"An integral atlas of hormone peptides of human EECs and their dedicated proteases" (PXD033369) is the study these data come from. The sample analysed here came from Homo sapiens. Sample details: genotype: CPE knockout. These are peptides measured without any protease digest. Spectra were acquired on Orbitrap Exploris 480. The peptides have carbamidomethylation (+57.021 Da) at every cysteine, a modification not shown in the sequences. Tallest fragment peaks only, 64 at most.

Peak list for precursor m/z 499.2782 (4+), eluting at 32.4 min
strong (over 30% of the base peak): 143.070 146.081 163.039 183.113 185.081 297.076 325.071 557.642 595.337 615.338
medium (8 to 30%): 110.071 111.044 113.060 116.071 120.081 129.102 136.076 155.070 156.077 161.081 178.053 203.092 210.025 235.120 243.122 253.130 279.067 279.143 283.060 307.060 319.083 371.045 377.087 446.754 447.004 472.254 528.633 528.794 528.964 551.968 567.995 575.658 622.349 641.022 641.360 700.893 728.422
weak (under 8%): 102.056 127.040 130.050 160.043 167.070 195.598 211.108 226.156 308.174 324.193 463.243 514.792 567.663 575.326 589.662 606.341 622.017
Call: [Gln->pyro-Glu]-QVLSTRNENKLLPKHPH, 99%
Formula: C88H144N28O25; Precursor mass error: -1.0 ppm; Matched intensity: 36%; Bond coverage: 8 of 16; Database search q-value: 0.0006; Source protein: Desmoglein-2 (DSG2, Q14126); Position in protein: 27-43; Protein's organism: Homo sapiens; Observed mass: 1993.084 Da; Order not fixed by the main ion series: Q1-V2, T5-L11, P13-K14
Ions assigned:
- y1, 156.077
- y2, 253.130
- y3^2, 195.598
- y5, 615.338
- y5^2, 308.174
- y6, 728.422
- y13^3, 528.633
- y14^3, 557.642
- y15^3, 595.337
- y15^4, 446.754
- b2, 211.108
- b3, 324.193
- y2-H2O, 235.120
- a2, 183.113
- immonium E, 102.056
- immonium H, 110.071
- y15^4 M+1, 447.004
- y13^3 M+1, 528.964